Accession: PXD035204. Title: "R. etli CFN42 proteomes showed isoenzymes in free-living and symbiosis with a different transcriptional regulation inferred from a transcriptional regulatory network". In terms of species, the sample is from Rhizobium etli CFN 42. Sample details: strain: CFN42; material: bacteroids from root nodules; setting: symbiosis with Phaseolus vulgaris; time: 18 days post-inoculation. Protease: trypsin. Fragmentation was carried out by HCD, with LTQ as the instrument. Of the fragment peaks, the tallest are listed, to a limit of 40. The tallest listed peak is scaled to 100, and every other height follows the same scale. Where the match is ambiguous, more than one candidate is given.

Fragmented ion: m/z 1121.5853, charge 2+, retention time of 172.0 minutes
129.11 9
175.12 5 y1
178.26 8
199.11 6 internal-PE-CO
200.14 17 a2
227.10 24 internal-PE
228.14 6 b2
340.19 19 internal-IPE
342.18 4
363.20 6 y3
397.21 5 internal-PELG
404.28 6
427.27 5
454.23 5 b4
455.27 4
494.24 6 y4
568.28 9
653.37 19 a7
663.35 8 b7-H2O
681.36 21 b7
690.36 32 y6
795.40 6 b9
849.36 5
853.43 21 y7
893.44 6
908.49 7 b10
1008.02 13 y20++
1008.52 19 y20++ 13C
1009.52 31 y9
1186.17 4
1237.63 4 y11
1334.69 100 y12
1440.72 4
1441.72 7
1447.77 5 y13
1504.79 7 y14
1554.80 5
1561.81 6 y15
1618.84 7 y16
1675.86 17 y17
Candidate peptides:
1. NIPELGGGGLPDIGVYPVMSTR | 0.99
Elemental formula: C99H160N26O31S | Calculated mass: 2241.1464 Da | Precursor error: +4.3 ppm | Share of listed intensity explained: 85% | Backbone bonds with an ion: 15 of 21 | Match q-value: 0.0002 | Source protein: Probable oxidoreductase protein (RHE_CH00272, Q2KDJ1) | Location: 164-185 | Species: Rhizobium etli | Precursor neutral mass: 2241.156 Da | Order taken from the database: N1-I2, P3-E4, D12-I13, G14-V15, P17-V18, S20-T21